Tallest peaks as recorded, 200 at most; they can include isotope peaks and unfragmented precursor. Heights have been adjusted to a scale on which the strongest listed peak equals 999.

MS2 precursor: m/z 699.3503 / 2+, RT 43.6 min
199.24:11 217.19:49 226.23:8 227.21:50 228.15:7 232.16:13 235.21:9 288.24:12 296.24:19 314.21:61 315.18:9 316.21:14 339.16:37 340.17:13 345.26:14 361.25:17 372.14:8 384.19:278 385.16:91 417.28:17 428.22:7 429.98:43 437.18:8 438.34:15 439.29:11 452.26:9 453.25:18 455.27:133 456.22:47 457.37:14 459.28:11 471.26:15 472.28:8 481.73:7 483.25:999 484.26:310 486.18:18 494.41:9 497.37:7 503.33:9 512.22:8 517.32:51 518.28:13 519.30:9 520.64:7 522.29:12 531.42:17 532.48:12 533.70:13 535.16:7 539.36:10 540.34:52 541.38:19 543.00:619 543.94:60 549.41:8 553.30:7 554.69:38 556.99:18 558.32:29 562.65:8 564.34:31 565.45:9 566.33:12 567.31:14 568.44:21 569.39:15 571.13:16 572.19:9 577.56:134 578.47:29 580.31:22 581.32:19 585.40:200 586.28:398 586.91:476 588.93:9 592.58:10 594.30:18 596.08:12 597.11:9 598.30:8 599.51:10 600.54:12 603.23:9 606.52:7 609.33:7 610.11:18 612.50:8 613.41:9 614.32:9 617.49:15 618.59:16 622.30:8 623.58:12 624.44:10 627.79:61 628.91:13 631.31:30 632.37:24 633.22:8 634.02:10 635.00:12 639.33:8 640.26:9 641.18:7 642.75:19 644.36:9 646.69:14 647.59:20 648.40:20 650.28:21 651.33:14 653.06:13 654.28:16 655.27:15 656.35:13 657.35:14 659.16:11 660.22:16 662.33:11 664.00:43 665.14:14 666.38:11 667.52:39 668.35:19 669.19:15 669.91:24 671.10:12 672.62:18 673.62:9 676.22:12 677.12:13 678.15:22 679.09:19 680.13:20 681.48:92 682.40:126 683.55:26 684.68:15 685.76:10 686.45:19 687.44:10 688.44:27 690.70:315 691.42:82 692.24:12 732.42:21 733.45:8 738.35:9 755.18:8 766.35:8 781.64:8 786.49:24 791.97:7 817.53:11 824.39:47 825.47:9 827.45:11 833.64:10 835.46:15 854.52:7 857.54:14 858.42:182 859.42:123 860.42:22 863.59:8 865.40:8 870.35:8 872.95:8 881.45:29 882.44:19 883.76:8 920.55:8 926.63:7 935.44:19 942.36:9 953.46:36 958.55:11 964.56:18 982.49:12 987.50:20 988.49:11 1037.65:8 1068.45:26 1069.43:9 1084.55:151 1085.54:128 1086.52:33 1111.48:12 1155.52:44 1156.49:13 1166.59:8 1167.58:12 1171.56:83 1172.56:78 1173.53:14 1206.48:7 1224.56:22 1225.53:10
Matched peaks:
y5	517.32
y8 +PED	858.42
y9 +E	987.50
y10 +P	1084.55
y10^2	543.00
y11 +S	1171.56
y11^2	586.28
b2 +LL	227.21
b3 +S	314.21
b5 +PE	540.34
b8 +PED	881.45
y11-H2O^2	577.56
precursor-H2O^2	690.70
y5 iso1	518.28
b5 iso1	541.38
y8 iso1	859.42
b8 iso1	882.44
y9 iso1	988.49
y10 iso1	1085.54
y11 iso1	1172.56
Hits:
* LLSPEPEDGVEGR | 0.99
Precursor mass error: +1.9 ppm
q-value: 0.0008
From protein: Cadherin-16 (CDH16, O75309)
Protein positions: 377-389
Order not shown by the fragments: P6-D8, G9-R13

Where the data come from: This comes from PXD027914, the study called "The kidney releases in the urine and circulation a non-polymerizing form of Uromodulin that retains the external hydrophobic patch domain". The material is from Homo sapiens. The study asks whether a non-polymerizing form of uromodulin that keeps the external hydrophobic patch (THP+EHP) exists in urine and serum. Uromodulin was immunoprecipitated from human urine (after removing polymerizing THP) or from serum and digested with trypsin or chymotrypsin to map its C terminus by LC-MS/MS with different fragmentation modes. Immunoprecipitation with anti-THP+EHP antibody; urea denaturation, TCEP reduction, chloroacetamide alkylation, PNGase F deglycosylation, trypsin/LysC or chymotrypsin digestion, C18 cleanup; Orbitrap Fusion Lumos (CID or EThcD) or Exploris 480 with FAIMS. Recorded for this sample: method: Orbitrap Fusion Lumos, trypsin digest, CID. Protease used: trypsin. Precursors were fragmented using CID. The fragment scans are low resolution (about ±0.5 m/z).